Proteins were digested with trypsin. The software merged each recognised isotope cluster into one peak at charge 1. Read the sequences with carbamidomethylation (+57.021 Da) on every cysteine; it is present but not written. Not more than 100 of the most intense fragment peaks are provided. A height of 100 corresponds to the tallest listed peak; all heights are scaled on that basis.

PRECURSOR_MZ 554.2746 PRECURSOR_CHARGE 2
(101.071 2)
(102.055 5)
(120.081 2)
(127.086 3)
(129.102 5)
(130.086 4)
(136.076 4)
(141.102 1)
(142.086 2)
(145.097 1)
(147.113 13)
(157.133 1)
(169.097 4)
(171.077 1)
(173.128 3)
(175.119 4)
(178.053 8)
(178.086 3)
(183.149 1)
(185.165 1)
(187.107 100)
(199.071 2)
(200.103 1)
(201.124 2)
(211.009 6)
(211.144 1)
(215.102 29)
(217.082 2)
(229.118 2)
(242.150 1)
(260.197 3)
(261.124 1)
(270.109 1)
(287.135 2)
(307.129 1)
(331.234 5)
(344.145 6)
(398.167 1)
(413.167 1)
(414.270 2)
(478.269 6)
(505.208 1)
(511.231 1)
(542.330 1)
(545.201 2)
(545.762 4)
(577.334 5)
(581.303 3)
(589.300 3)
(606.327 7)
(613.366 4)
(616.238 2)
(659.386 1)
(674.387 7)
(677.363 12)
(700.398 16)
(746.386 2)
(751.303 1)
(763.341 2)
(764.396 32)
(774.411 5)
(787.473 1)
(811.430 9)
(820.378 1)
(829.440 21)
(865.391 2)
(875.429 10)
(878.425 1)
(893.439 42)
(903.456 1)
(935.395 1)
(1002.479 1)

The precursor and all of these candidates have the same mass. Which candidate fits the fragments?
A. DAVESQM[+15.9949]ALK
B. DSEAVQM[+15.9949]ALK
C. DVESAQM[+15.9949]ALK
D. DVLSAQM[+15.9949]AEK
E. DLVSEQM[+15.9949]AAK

(C)
The number of matched b and y ions is 5 for A, 5 for B, 10 for C, 3 for D and 2 for E.

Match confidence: 90%
Fragment assignments:
ion	m/z
y1	147.113
y2	260.197
y3	331.234
y4	478.269
y5	606.327
y6	677.363
y7	764.396
y8	893.439
b2	215.102
b3	344.145
y1-H2O	129.102
y1-NH3	130.086
y4-CH4SO	414.270
y5-CH4SO	542.330
y5-NH3	589.300
y6-CH4SO	613.366
y7-CH4SO	700.398
y7-H2O	746.386
y8-CH4SO	829.440
y8-H2O	875.429
b4-H2O	413.167
a2	187.107
p-NH3++	545.762
int(ES-H2O)	199.071
int(AQ)	200.103
int(VE-CO)	201.124
int(ES)	217.082
int(VE)	229.118
int(SAQ)	287.135
immonium Q	101.071
immonium E	102.055